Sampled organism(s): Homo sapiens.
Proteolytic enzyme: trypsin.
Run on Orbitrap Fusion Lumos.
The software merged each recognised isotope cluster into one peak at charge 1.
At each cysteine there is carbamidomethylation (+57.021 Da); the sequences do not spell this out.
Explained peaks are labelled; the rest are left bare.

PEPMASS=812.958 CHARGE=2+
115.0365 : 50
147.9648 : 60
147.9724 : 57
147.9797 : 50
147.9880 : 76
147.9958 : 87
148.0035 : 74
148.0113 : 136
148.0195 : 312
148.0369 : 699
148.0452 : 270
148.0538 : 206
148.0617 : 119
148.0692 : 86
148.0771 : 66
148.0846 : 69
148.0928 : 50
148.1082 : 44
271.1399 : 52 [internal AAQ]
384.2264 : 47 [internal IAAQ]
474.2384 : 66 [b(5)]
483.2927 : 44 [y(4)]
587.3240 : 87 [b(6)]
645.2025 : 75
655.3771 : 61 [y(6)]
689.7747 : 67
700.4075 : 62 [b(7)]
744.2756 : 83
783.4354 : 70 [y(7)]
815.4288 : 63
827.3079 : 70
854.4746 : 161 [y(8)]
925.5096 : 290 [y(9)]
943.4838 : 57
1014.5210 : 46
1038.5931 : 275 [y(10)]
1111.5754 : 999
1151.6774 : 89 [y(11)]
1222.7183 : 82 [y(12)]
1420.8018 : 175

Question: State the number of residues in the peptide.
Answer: Peptide length = 16 residues.

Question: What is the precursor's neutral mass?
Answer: It is 1623.901 Da, since (m/z − 1.00728) × 2 gives that value.

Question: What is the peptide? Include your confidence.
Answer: SMLAALIAAQATALNR[Label:13C(6)15N(4)] (very strong)

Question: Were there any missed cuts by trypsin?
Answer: None were missed.

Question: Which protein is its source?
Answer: Ribonucleoprotein PTB-binding 1 (RAVER1, Q8IY67), residues 305 to 320.

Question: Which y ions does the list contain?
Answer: y4, y6, y7, y8, y9, y10, y11 and y12.

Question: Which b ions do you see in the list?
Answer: b5, b6 and b7.